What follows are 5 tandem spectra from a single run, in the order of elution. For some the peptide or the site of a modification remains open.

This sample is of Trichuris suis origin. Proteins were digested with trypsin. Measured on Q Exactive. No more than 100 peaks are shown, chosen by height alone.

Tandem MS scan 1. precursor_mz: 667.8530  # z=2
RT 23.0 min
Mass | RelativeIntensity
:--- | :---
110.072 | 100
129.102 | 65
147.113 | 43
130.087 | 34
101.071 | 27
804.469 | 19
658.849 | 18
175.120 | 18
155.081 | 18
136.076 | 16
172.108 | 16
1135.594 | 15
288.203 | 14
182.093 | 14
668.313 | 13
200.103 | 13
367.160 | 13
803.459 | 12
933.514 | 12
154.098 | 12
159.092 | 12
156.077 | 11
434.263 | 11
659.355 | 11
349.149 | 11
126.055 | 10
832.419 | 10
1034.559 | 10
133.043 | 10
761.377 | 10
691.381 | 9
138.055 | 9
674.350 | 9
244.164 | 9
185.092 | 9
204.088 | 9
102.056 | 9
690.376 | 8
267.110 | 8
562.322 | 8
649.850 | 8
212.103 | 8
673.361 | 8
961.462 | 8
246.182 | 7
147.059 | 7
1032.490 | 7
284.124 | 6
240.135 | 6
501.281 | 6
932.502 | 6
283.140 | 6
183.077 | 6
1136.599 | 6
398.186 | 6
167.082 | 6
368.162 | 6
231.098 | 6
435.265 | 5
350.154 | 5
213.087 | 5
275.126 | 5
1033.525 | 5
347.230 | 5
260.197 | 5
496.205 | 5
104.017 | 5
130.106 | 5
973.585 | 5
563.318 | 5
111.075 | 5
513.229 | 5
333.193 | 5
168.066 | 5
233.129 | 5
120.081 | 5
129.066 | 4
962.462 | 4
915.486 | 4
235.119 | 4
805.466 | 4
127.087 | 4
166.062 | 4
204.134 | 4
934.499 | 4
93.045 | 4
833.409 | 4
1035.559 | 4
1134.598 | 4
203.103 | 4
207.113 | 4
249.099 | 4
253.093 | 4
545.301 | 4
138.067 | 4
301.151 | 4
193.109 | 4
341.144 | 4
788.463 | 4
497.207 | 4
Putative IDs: {"QATTELQQSSLK as its M+1 isotope": 0.99}
Monoisotopic mass: 1332.6885 Da
Bond coverage: 10 of 11
Observed mass: 1333.691 Da (M+1 peak)
What each peak is: y1 +K 147.113, y2 +L 260.197, y3 +S 347.230, y4 +S 434.263, y5 +Q 562.322, y6 +Q 690.376, y7 +L 803.459, y8 +E 932.502, y10 +TT 1134.598, b2 +QA 200.103, b3 +T 301.151, y1-18 129.102, y1-17 130.087, y5-17 545.301, y6-17 673.361, y8-17 915.486, b2-18 182.093, b2-17 183.077, b3-18 283.140, b3-17 284.124, b5-18 513.229, a1 101.071, a2 172.108, precursor-17^2 658.849, imm E 102.056, y1-18 isotope 130.106, y4 isotope 435.265, precursor-17^2 isotope 659.355, y6 isotope 691.381, y7 isotope 804.469, y7 2nd isotope 805.466, y10 isotope 1135.594, y10 2nd isotope 1136.599

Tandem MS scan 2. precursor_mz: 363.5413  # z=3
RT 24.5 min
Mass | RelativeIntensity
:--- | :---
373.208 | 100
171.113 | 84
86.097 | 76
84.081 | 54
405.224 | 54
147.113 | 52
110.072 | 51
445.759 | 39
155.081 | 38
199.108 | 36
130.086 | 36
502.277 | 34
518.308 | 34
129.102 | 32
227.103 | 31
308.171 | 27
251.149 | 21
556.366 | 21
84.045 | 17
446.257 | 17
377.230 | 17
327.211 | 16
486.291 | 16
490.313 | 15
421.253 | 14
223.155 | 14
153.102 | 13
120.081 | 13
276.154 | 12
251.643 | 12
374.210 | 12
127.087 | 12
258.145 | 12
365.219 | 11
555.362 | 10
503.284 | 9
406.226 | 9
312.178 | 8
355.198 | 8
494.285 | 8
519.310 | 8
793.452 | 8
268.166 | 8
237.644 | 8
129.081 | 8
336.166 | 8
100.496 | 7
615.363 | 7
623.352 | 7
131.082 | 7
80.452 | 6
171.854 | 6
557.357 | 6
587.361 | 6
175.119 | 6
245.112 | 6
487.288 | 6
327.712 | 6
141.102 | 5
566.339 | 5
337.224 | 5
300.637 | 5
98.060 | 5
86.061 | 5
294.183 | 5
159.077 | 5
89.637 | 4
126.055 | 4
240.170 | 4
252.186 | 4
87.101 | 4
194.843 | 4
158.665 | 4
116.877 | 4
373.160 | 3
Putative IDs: {"TPPGIHIPEK": 0.99}
Monoisotopic mass: 1087.6026 Da
Bond coverage: 8 of 9
Observed mass: 1087.602 Da
What each peak is: y1 +K 147.113, y2 +E 276.154, y3 +P 373.208, y4 +I 486.291, y5 +H 623.352, y5^2 312.178, y7 +GI 793.452, y8^2 +P 445.759, y9^2 +P 494.285, b2 +TP 199.108, y1-18 129.102, y1-17 130.086, y2-18 258.145, y3-18 355.198, a2 171.113, a3 268.166, internal PG-28 127.087, internal PG 155.081, internal IH-28 223.155, internal PE 227.103, internal IH 251.149, internal GIH 308.171, internal PPGI 365.219, internal PGIH 405.224, internal GIHI 421.253, internal PPGIH 502.277, internal PGIHI 518.308, internal PPGIHI 615.363, imm E-18 84.045, imm K-17 84.081, imm L/I 86.097, imm H 110.072, imm L/I isotope 87.101, y3 isotope 374.210, internal PGIH isotope 406.226, y8^2 isotope 446.257, internal PPGIH isotope 503.284, internal PGIHI isotope 519.310

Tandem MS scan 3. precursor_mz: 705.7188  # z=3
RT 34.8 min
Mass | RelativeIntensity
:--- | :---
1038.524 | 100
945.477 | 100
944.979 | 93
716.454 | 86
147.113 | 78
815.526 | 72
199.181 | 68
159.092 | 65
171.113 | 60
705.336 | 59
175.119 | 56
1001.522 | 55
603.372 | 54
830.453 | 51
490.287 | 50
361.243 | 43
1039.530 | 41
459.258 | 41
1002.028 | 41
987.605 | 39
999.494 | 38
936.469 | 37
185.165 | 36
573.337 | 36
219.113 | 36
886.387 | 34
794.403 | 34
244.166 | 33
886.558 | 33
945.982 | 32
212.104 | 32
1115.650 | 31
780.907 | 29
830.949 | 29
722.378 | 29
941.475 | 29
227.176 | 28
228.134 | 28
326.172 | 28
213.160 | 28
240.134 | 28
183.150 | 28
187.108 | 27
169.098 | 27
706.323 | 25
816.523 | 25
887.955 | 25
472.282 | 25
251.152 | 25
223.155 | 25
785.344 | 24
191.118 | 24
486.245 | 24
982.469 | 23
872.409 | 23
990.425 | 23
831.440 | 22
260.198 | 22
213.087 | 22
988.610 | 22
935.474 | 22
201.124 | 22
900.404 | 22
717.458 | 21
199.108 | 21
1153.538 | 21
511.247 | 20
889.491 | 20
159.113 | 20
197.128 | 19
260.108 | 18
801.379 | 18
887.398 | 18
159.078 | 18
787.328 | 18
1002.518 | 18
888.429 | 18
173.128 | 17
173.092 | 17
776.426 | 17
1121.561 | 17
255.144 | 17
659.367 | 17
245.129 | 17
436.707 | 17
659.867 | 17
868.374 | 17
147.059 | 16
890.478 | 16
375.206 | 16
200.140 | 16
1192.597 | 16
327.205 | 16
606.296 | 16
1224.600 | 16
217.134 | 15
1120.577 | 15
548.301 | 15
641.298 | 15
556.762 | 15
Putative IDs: {"VAGC[+57.0215]LHM[+15.9949]TIQTAVLIETLK as its M+1 isotope": 0.95}
Monoisotopic mass: 2113.1275 Da
Bond coverage: 14 of 18
Observed mass: 2114.135 Da (M+1 peak)
What each peak is: y1 +K 147.113, y2 +L 260.198, y3 +T 361.243, y4 +E 490.287, y5 +I 603.372, y6 +L 716.454, y7 +V 815.526, y8 +A 886.558, y9 +T 987.605, y10 +Q 1115.650, b2 +VA 171.113, b3 +G 228.134, b7 785.344, b8 +T 886.387, b9 +I 999.494, y4-18 472.282, b8-18 868.374, b9-64 935.474, b12-18^2 641.298, a3 200.140, y6 isotope 717.458, y7 isotope 816.523, y9 isotope 988.610

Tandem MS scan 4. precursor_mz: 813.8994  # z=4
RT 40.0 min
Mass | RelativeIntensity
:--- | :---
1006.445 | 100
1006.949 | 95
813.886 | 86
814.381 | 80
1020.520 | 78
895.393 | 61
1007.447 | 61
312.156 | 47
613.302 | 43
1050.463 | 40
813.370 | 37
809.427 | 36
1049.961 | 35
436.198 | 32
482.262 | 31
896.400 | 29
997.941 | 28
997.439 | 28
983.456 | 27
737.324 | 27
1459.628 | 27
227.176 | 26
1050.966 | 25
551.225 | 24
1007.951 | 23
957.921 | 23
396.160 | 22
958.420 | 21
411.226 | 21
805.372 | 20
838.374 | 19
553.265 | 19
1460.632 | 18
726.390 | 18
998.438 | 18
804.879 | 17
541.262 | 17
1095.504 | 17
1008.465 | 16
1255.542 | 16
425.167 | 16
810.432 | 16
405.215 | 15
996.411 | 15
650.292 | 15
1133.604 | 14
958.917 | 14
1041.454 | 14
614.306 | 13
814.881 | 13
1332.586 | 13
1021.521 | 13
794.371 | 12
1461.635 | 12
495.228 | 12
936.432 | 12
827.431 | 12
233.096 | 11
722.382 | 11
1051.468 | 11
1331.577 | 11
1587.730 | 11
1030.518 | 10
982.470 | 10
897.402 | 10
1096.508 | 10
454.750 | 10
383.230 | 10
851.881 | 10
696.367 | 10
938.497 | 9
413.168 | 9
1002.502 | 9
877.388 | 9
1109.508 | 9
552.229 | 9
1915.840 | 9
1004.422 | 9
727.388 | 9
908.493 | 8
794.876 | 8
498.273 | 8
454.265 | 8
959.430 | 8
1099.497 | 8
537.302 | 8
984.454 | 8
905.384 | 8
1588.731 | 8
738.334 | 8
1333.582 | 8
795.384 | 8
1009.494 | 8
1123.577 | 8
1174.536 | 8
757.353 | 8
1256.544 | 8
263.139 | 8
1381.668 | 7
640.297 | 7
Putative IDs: {"IIPVDVAMLTVSPPDDKGFC[+57.0215]SLGTSVDC[+57.0215]TR as its M+2 isotope": 0.99}
Monoisotopic mass: 3249.5720 Da
Bond coverage: 17 of 29
Observed mass: 3251.568 Da (M+2 peak)
What each peak is: y3 +C[+57.0215]TR 436.198, y4 +D 551.225, y5 +V 650.292, y6 +S 737.324, y7 +T 838.374, y8 +G 895.393, y9 +L 1008.465, y10 +S 1095.504, y11 +C[+57.0215] 1255.542, y13 +GF 1459.628, y14 +K 1587.730, y14^2 794.371, y15^2 +D 851.881, y17^2 +PD 957.921, y18^2 +P 1006.445, y19^2 +S 1049.961, y20^2 +V 1099.497, b2 +II 227.176, y8-18 877.388, y18-18^2 997.439, y19-17^2 1041.454, internal PVD 312.156, internal PVDV 411.226, internal PPDD 425.167, internal PVDVA 482.262, internal PPDDK 553.265, internal PVDVAM 613.302, y4 isotope 552.229, internal PVDVAM isotope 614.306, y6 isotope 738.334, y14^2 isotope 794.876, y14^2 2nd isotope 795.384, y8 isotope 896.400, y8 2nd isotope 897.402, y17^2 isotope 958.420, y17^2 2nd isotope 958.917, y18-18^2 isotope 997.941, y18-18^2 2nd isotope 998.438, y18^2 isotope 1006.949, y18^2 2nd isotope 1007.447, y18^2 3rd isotope 1007.951, y19^2 isotope 1050.463, y19^2 2nd isotope 1050.966, y19^2 3rd isotope 1051.468, y10 isotope 1096.508, y11 isotope 1256.544, y13 isotope 1460.632, y13 2nd isotope 1461.635, y14 isotope 1588.731

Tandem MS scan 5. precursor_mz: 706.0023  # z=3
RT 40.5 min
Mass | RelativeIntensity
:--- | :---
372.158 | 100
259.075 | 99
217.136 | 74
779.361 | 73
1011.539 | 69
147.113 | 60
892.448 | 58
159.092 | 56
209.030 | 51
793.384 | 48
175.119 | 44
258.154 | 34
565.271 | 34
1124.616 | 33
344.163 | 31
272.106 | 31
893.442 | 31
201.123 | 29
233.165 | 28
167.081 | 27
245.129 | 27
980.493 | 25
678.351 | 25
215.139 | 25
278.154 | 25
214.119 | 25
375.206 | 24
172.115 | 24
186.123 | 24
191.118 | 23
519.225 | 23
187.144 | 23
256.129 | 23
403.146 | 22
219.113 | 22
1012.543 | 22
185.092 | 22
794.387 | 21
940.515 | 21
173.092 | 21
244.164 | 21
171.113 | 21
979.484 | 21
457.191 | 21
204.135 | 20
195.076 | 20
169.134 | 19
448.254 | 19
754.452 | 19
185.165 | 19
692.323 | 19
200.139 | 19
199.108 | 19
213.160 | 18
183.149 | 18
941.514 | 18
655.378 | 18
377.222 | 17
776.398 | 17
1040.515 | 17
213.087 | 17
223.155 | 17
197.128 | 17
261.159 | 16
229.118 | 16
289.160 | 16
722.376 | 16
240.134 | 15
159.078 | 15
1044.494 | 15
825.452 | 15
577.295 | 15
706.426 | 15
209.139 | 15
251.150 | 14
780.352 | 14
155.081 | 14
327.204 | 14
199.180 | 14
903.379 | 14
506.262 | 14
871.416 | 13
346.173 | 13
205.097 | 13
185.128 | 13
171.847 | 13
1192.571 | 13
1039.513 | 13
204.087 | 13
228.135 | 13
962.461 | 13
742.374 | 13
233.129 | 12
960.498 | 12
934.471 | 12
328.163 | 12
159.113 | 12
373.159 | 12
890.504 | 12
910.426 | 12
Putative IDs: {"FGVPTEETFQSVDLFENR as its M+1 isotope": 0.50, "FGVPTEETFQ[+0.9840]SVDLFENR": 0.35}
Observed mass: 2114.985 Da (M+1 peak)
What each peak is under the best match: y1 +R 175.119, y2 +N 289.160, y4 +FE 565.271, y5 +L 678.351, y6 +D 793.384, y7 +V 892.448, y8 +S 979.484, b2 +FG 205.097, y8-17 962.461, y6 isotope 794.387, y8 isotope 980.493